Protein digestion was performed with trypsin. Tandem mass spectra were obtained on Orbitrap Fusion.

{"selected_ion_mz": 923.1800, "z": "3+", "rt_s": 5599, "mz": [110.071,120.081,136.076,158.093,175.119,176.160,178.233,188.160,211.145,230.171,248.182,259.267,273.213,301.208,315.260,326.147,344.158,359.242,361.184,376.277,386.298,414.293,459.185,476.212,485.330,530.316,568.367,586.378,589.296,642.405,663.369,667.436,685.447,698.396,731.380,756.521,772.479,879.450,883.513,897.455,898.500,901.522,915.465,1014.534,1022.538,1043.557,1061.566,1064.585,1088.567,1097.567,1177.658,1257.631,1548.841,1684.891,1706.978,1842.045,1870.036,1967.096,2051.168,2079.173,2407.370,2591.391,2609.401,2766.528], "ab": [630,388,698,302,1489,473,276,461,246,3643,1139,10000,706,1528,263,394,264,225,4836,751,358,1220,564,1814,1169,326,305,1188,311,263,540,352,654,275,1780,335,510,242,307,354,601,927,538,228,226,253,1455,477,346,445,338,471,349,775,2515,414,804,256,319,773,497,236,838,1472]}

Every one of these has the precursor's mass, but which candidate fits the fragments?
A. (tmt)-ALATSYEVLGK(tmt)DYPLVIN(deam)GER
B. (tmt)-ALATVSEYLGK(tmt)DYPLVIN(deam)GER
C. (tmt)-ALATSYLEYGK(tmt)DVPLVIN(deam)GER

The answer is (tmt)-ALATVSEYLGK(tmt)DYPLVIN(deam)GER, option B. Series b and y, matched ions: 16 for A, 18 for B and 12 for C.

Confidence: 0.99
Assignments: 361.184 y3, 230.171 cleaved tag, 1706.978 b12, 476.212 y4, 301.208 b1, 175.119 y1, 1061.566 y9, 414.293 b2, 586.378 b4, 485.330 b3, 901.522 b7, 1870.036 b13, 273.213 a1, 136.076 Y immonium, 685.447 b5, 898.500 y8, 459.185 y4-NH3, 772.479 b6, 2407.370 b18, 1064.585 b8, 1842.045 a13, 386.298 a2, 667.436 b5-H2O, 530.316 GK(tmt)D internal, 589.296 y5, 883.513 b7-H2O, 568.367 b4-H2O, 158.093 y1-NH3, 344.158 y3-NH3, 1967.096 b14, 1043.557 y9-H2O, 211.145 PL internal